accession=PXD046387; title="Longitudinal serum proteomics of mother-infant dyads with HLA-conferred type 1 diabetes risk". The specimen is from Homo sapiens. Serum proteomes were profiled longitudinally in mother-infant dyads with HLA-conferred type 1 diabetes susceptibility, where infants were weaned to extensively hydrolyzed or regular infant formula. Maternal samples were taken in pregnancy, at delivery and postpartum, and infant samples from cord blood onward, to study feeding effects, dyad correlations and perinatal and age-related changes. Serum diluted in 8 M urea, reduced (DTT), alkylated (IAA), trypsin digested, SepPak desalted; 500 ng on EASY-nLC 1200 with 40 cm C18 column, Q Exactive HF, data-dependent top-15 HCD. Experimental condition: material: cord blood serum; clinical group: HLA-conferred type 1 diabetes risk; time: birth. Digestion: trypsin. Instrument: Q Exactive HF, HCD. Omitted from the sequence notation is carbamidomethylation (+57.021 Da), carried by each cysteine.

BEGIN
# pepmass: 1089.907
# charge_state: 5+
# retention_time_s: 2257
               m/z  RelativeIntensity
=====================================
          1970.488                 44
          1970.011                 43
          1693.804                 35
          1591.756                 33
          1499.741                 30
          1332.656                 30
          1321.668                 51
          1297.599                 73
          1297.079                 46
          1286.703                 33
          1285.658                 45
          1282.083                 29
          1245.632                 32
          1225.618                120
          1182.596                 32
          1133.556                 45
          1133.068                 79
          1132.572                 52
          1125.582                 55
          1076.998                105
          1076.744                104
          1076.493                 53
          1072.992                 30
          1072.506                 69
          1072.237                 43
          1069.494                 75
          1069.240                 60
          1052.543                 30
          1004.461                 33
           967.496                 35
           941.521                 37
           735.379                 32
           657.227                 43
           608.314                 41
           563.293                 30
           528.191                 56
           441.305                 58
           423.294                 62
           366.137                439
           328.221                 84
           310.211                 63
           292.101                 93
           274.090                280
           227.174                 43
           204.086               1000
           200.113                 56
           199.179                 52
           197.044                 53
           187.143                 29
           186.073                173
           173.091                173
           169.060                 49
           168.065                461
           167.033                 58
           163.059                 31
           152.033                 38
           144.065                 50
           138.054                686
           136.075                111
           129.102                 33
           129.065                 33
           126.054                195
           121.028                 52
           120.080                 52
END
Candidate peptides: unidentified